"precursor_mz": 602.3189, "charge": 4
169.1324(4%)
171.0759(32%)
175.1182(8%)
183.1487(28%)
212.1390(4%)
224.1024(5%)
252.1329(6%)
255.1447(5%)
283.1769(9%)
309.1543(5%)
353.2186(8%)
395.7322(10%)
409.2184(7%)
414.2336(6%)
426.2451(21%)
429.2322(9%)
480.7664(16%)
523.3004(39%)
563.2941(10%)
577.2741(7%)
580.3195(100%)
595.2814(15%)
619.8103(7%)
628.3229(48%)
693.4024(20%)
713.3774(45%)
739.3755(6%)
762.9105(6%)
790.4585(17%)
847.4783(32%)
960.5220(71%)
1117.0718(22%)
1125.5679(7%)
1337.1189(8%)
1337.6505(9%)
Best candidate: GPPGSAGAPGKDGLNGLP[Oxidation]GPIGPPGPR [40%]
Assigned peaks:
ion	m/z
y6	580.3195
y10	960.5220
y5	523.3004
internal P[Oxidation]G	171.0759
y9	847.4783
y4	426.2451
y7	693.4024
y8	790.4585
y10^2+	480.7664
b8	595.2814
y6-NH3	563.2941
y8^2+	395.7322
internal PGK	283.1769
y1	175.1182
b8-H2O	577.2741
y4-NH3	409.2184
b3	252.1329
internal KDGL	414.2336
y2-NH3	255.1447
b4	309.1543

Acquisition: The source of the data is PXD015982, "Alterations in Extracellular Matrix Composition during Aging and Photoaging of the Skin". Sample origin: Homo sapiens. Recorded for this sample: material: skin, hip; extract: insoluble ECM fraction (CNBr digest). The protease used was trypsin. Acquired on LTQ Orbitrap Velos.